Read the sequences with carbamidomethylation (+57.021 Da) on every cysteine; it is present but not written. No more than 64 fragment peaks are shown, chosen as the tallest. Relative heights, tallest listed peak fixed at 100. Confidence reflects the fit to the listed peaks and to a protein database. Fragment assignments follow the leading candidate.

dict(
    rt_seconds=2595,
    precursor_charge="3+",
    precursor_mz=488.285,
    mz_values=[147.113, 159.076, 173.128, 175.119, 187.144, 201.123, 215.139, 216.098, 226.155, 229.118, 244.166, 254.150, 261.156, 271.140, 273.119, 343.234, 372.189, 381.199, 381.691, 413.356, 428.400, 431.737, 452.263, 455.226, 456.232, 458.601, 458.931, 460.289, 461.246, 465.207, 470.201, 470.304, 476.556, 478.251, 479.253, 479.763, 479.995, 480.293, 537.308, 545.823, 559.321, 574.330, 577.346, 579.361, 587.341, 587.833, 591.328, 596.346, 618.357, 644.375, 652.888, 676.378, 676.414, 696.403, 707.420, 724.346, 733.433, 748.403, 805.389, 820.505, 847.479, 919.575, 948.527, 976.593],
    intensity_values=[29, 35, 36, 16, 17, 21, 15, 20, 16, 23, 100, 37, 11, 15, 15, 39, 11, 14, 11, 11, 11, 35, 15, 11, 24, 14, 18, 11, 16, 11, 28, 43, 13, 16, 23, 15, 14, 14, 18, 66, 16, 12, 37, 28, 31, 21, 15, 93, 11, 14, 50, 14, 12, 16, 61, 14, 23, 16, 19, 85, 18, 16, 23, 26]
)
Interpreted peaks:
y1 +K	147.11
y2 +P	244.17
y3 +V	343.23
y4 +H	480.29
y5 +V	579.36
y6 +Q	707.42
y7 +L	820.51
y8 +V	919.58
y8++	460.29
y9 +G	976.59
y10++ +N	545.82
y11++ +T	596.35
y12++ +L	652.89
y13++ +S	696.40
b2 +AS	159.08
y2-H2O	226.16
y10-NH3++	537.31
y11-H2O++	587.34
y11-NH3++	587.83
y12-NH3++	644.38
b3-H2O	254.15
internal-SL-CO	173.13
internal-LT-CO	187.14
internal-SL	201.12
internal-LT	215.14
internal-TN	216.10
internal-NGV	271.14
internal-TNG	273.12
internal-TNGV	372.19
Potential peptides:
1) ASLTNGVLQVHVPK, probability 0.99
Bond coverage: 13 of 13 | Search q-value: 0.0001 | Protein match: Heat shock protein HSP28 (HSP28, S8F5A4) | Residues: 248-261 | Organism: Toxoplasma gondii | Neutral mass: 1461.833 Da | Order taken from the database: none

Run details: Material from Toxoplasma gondii ME49 was analysed. Biotinylated proteins enriched on streptavidin magnetic beads, separated by SDS-PAGE, in-gel reduced, alkylated and trypsin-digested; peptides analysed by LC-MS/MS on Orbitrap Astral and Orbitrap Eclipse. Recorded for this sample: extract: streptavidin enrichment of biotinylated proteins, in-gel tryptic digest. enzyme=trypsin.